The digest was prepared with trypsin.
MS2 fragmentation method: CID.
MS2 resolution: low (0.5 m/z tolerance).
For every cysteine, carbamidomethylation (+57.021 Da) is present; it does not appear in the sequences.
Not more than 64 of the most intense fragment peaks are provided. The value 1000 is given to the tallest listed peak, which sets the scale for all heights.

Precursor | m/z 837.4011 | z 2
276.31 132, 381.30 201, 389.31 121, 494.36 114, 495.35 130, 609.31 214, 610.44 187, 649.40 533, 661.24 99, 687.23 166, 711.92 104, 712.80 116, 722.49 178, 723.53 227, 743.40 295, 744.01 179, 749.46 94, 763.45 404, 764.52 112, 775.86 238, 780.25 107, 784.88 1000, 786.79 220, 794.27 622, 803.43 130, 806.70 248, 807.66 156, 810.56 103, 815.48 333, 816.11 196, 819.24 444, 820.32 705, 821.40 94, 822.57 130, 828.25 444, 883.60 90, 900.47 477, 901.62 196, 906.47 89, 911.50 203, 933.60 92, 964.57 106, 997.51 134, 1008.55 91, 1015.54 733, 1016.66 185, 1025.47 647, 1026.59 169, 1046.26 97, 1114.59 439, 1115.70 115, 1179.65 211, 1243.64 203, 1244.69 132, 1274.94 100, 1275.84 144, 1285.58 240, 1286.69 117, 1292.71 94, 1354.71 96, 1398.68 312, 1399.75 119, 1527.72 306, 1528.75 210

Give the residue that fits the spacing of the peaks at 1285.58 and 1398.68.
The interval measures 113.10 and matches leucine or isoleucine (L/I), residue mass 113.08.

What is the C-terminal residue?
Lysine, written K.

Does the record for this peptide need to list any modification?
No.

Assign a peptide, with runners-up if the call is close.
TSLEEVDHNPYLEK
Probability: 99%

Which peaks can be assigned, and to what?
276.31 is y2, 389.31 is y3, 649.40 is y5, 763.45 is y6, 900.47 is y7, 1015.54 is y8, 1114.59 is y9, 1243.64 is y10, 743.40 is y12++, 911.50 is b8, 1025.47 is b9, 1285.58 is b11, 1398.68 is b12, 1527.72 is b13, 1354.71 is y11-H2O, 1008.55 is b9-NH3, 997.51 is y8-H2O or a9, 828.25 is prec-H2O++, 764.52 is y6 iso1, 901.62 is y7 iso1, 1016.66 is y8 iso1, 1026.59 is b9 iso1, 1115.70 is y9 iso1, 1244.69 is y10 iso1, 1286.69 is b11 iso1, 1399.75 is b12 iso1, 1528.75 is b13 iso1

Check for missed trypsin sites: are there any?
Missed sites: 0.

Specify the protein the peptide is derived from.
Deoxyadenosine/deoxycytidine kinase (dck, P37529), residues 37 to 50.